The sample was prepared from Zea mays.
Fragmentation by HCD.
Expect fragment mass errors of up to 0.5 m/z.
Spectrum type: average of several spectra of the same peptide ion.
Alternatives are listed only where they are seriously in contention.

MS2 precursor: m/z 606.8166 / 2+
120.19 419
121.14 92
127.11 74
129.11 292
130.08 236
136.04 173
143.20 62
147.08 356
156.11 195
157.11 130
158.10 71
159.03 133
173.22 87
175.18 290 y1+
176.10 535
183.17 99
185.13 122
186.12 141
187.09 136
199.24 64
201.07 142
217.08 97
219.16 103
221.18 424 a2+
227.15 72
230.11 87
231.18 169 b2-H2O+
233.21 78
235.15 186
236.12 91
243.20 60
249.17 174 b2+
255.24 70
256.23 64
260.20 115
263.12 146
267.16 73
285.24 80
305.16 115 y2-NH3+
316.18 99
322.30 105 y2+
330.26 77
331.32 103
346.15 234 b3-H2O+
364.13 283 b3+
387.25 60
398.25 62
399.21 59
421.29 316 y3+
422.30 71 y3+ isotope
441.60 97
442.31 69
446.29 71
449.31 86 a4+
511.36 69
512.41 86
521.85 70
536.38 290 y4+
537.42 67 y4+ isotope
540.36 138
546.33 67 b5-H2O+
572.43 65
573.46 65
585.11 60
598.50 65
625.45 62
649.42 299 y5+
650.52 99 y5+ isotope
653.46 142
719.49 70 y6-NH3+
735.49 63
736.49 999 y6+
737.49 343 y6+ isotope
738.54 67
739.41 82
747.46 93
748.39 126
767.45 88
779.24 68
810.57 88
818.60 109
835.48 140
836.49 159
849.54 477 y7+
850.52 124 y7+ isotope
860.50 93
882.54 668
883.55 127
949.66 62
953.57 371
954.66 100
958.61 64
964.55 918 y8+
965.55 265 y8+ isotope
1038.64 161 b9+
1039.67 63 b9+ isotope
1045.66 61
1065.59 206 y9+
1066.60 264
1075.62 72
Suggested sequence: FTDLSIDVFR, 99%
Modifications: none; Formula: C56H85N13O17; Matched intensity: 42%; Order not shown by the fragments: none